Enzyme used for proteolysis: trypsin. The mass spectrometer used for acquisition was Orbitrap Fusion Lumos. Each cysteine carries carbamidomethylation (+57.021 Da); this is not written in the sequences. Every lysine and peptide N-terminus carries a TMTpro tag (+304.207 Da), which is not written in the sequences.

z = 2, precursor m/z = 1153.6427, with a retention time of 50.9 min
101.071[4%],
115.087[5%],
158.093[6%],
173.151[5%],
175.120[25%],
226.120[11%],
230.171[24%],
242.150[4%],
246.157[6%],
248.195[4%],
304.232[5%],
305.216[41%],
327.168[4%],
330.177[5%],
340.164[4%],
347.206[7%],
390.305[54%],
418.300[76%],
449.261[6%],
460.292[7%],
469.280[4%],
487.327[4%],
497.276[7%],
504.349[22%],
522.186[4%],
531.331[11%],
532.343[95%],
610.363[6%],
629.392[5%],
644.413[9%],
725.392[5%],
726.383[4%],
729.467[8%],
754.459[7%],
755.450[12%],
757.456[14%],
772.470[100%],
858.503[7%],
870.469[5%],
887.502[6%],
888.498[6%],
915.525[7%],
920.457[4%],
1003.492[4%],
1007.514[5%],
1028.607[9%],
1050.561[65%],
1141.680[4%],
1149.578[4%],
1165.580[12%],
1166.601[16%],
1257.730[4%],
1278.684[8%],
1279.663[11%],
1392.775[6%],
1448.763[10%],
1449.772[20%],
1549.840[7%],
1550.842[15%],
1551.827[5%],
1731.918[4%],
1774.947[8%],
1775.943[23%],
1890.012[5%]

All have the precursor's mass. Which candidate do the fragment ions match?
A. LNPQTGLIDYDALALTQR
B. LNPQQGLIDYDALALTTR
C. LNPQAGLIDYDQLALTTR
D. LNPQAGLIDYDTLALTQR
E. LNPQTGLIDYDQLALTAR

(E)
Match counts for b and y ions: 17 for A, 7 for B, 7 for C, 7 for D and 23 for E.

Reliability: 0.99
Ions assigned:
175.120,y1
246.157,y2
347.206,y3
460.292,y4
531.331,y5
644.413,y6
772.470,y7
887.502,y8
1050.561,y9
1165.580,y10
1278.684,y11
1448.763,y13
1549.840,y14
1774.947,y16
418.300,b1
532.343,b2
629.392,b3
757.456,b4
858.503,b5
915.525,b6
1028.607,b7
1141.680,b8
1775.943,b13
158.093,y1-NH3
330.177,y3-NH3
754.459,y7-H2O
755.450,y7-NH3
870.469,y8-NH3
390.305,a1
504.349,a2
226.120,int. PQ
242.150,int. QL
327.168,int. PQT
340.164,int. NPQ
497.276,int. PQTGL
522.186,int. DYDQ
101.071,imm Q
305.216,tag ion
888.498,y8 13C